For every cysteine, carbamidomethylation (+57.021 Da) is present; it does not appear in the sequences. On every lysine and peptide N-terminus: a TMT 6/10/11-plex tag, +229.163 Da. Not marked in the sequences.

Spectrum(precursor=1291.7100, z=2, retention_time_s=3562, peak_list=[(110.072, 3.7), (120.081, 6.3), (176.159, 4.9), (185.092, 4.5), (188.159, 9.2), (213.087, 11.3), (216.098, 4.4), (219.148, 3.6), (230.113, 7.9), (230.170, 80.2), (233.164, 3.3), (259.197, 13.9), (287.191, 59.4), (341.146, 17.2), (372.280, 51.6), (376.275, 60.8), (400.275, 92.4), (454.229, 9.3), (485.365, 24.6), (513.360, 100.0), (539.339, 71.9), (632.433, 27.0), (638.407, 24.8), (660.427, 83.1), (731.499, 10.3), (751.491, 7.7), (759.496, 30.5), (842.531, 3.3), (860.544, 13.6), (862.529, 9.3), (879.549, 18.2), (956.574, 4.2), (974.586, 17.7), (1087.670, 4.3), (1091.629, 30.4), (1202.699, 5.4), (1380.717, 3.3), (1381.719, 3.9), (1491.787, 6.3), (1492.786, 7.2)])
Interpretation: GLLFVTNIDSSDPDQLVYK - 99%
Theoretical neutral mass: 2581.4045 Da
Intensity explained: 97%
Bonds covered: 15 of 18
Protein match: Integrin alpha-7 (Itga7, Q61738)
Position in protein: 268-286
Species: Mus musculus
Observed mass: 2581.405 Da
Fragment matches: y1 +K at 376.275 | y2 +Y at 539.339 | y3 +V at 638.407 | y4 +L at 751.491 | y5 +Q at 879.549 | y7 +PD at 1091.629 | y10 +SSD at 1380.717 | b1 +G at 287.191 | b2 +L at 400.275 | b3 +L at 513.360 | b4 +F at 660.427 | b5 +V at 759.496 | b6 +T at 860.544 | b7 +N at 974.586 | b8 +I at 1087.670 | b9 +D at 1202.699 | b12 +SSD at 1491.787 | y5-NH3 at 862.529 | b6-H2O at 842.531 | b7-H2O at 956.574 | a1 at 259.197 | a2 at 372.280 | a3 at 485.365 | a4 at 632.433 | a5 at 731.499 | int(DP-CO) at 185.092 | int(DP) at 213.087 | int(TN) at 216.098 | int(PDQ) at 341.146 | int(PDQL) at 454.229 | immonium F at 120.081 | tag ion at 230.170 | y10 iso1 at 1381.719 | b12 iso1 at 1492.786

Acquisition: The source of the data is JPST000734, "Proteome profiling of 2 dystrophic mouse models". In terms of species, the sample is from Mus musculus. Conditions of this sample: strain: C57BL/6 background; material: tibialis anterior muscle; health: mixed: healthy and Duchenne muscular dystrophy models; time: 16 weeks of age; multiplexed genotypes: wild type, mdx, mdx52 (3 mice each); fraction: IEF fraction 11. Digestion enzyme: trypsin. MS instrument: Q Exactive | fragmentation: HCD.